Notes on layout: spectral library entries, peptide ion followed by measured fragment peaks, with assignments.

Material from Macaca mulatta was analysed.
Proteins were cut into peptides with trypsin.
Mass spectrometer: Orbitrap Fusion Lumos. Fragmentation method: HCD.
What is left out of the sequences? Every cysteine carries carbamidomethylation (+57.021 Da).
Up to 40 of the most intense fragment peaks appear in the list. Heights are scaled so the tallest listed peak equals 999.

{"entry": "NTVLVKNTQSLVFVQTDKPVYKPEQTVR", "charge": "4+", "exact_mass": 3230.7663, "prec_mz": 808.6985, "peakList": [[178.211, 283], [188.102, 222, "a2"], [216.097, 386, "b2"], [219.149, 131, "internal VF-28"], [247.144, 116, "internal VF"], [297.155, 243, "b3-18"], [315.166, 295, "b3"], [365.197, 162, "y6(2+)"], [428.251, 283, "b4"], [527.318, 119, "b5"], [534.296, 179, "b10-18(2+)"], [543.302, 132, "b10(2+)"], [590.838, 113, "b11-18(2+)"], [608.839, 193, "y10(2+)"], [672.887, 272, "y11(2+)"], [729.389, 874, "y6"], [771.436, 173], [780.923, 290, "y13(2+)"], [835.947, 105, "y14-18(2+)"], [836.432, 285, "y14-17(2+)"], [844.951, 399, "y14(2+)"], [857.485, 204, "y7"], [870.505, 109, "b8"], [894.487, 380, "y15(2+)"], [902.491, 137, "y23(3+)"], [968.020, 689, "y16(2+)"], [968.522, 999, "y16(2+) iso1"], [973.545, 187], [1006.565, 180], [1017.555, 391, "y17(2+)"], [1020.547, 162, "y8"], [1068.572, 123, "b10-17"], [1085.594, 186, "b10"], [1117.622, 102, "y19(2+)"], [1118.119, 163, "y19(2+) iso1"], [1181.651, 151, "y20(2+)"], [1198.676, 137, "b11"], [1216.669, 859, "y10"], [1289.689, 177], [1344.768, 125, "y11"]]}
Match probability: 99%

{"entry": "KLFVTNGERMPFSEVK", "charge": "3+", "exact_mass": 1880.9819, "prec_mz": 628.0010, "peakList": [[178.198, 73], [178.217, 272], [197.165, 150], [219.149, 80], [224.176, 62, "b2-18"], [225.160, 42, "b2-17"], [228.171, 46, "y2-18"], [231.150, 43], [233.165, 50, "internal LF-28"], [242.186, 125, "b2"], [246.182, 357, "y2"], [261.160, 59, "internal LF"], [389.257, 49, "b3"], [462.256, 49, "y4"], [622.328, 147, "prec-17(3+)"], [622.661, 207, "prec-17(3+) iso1"], [647.326, 42], [697.841, 211, "y12(2+)"], [706.378, 79, "y6"], [747.376, 269, "y13(2+)"], [754.892, 49], [804.914, 45], [805.412, 58], [809.904, 47, "b14-18(2+)"], [810.409, 74, "b14-18(2+) iso1"], [812.402, 57, "y14-17(2+)"], [818.913, 206, "b14(2+)"], [819.414, 235, "y7-18"], [820.910, 999, "y14(2+)"], [868.445, 89, "b15(2+)"], [877.451, 535, "y15(2+)"], [882.945, 47], [1149.501, 66], [1179.578, 46, "y10"], [1248.574, 80], [1293.634, 41, "y11"], [1394.685, 74, "y12"], [1395.642, 190], [1494.714, 70], [1508.714, 84]]}
Match probability: 99%